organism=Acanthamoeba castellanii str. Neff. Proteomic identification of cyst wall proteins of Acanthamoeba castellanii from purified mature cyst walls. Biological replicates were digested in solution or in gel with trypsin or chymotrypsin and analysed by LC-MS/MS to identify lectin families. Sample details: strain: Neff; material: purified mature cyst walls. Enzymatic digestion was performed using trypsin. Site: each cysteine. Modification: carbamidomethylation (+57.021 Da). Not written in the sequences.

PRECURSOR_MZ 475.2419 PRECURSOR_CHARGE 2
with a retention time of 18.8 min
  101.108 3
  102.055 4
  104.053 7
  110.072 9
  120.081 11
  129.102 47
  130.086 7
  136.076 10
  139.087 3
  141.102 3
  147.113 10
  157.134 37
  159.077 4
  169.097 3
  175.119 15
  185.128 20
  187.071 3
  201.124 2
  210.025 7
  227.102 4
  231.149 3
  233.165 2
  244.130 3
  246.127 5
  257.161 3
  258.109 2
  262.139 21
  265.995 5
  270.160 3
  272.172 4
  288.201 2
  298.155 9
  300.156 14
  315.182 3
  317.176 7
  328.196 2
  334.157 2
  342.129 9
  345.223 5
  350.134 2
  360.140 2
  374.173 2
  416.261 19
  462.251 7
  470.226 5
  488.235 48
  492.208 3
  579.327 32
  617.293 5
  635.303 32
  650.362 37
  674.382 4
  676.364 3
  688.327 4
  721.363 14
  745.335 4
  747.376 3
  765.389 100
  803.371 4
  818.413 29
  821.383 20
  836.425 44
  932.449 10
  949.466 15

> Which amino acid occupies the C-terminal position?
K (lysine).

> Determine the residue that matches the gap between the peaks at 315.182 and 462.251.
The two peaks differ by 147.069; this matches phenylalanine (F), residue mass 147.068.

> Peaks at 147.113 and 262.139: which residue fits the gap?
The match is aspartate (D): gap 115.026, residue mass 115.027.

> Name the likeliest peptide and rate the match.
KWFPEDK (prob. 99%)

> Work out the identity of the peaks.
a(1): 101.108
E immonium: 102.055
F immonium: 120.081
y(1)-18: 129.102
y(1)-17: 130.086
y(1): 147.113
y(2)-18: 244.130
y(2): 262.139
b(2)-17: 298.155
b(2): 315.182
internal PED: 342.129
internal FPE: 374.173
b(3): 462.251
y(4)-18: 470.226
y(4): 488.235
y(5)-18: 617.293
y(5): 635.303
b(6): 803.371
y(6): 821.383

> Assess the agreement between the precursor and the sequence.
Expected m/z 475.2425; deviation -1.3 ppm.

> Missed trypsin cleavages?
1 found, after K1.

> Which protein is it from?
Pyridoxamine 5'phosphate oxidase family superfamily protein (ACA1_170220, L8HFI3), residues 115 to 121.

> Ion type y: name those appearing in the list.
y1, y2, y4, y5 and y6.